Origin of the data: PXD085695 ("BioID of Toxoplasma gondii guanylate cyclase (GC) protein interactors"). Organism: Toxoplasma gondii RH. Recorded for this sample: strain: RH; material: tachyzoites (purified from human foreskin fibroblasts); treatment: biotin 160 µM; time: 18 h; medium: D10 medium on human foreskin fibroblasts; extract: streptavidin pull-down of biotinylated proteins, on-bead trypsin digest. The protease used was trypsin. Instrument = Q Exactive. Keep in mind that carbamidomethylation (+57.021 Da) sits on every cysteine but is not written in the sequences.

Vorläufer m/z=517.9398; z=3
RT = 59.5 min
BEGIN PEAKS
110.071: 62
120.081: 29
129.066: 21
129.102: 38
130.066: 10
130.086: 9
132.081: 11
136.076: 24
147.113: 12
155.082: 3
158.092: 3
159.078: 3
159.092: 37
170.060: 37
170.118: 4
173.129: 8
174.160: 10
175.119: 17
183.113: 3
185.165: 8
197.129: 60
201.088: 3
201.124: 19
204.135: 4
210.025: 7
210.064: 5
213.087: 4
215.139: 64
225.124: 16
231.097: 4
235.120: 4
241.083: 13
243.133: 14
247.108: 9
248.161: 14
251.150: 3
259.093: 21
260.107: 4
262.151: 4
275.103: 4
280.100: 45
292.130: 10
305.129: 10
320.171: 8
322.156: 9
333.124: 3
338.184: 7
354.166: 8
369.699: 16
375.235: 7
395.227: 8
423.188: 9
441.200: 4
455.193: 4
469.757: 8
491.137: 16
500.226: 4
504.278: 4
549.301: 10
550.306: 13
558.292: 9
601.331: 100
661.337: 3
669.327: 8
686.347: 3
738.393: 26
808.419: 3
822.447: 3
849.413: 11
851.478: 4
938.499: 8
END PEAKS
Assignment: EIEELSIHPEISR, very strong, 99%
Molecular formula: C67H110N18O24
Bonds covered: 9 of 12
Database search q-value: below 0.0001
Protein: Putative replication factor C subunit 5 (BN1205_021310, B9PG25)
Location: 11-23
Species: Toxoplasma gondii
Observed mass: 1550.798 Da
Peak labels:
  110.071 immonium H
  158.092 y1-NH3+
  175.119 y1+
  215.139 a2+
  225.124 b2-H2O+
  243.133 b2+
  262.151 y2+
  320.171 int SIH-H2O
  338.184 int SIH
  354.166 b3-H2O+
  369.699 y6++
  375.235 y3+
  469.757 y8++
  504.278 y4+
  601.331 y5+
  738.393 y6+
  851.478 y7+
  938.499 y8+